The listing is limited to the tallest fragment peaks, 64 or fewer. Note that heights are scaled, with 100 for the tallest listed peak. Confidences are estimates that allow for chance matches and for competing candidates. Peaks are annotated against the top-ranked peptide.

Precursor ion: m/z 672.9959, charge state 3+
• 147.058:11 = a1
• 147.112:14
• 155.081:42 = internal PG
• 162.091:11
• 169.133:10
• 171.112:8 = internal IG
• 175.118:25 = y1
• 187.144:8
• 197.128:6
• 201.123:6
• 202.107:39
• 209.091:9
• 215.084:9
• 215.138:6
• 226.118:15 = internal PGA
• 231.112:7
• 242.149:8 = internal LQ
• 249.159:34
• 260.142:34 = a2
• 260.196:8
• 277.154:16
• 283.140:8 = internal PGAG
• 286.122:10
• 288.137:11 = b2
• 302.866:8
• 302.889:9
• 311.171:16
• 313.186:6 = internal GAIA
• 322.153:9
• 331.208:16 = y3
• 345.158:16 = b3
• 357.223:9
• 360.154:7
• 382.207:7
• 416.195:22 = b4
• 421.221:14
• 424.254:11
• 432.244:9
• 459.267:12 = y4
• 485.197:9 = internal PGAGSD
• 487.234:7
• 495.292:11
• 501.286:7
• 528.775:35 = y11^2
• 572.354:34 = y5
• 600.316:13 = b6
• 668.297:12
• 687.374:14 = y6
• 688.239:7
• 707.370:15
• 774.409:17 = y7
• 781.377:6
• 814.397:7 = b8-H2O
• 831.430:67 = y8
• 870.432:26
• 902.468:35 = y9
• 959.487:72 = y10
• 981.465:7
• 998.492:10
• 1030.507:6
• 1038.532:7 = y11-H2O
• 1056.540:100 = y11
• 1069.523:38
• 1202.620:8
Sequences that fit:
#1 C[Propionamide]IGAIAMTEPGAGSDLQGVR (75%)
#2 other (25%)
Observed mass: 2015.966 Da

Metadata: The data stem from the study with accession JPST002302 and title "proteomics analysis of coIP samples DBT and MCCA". Taxon: Mus musculus. Proteolytic enzyme: trypsin. Fragmentation by HCD; spectra measured on Q Exactive.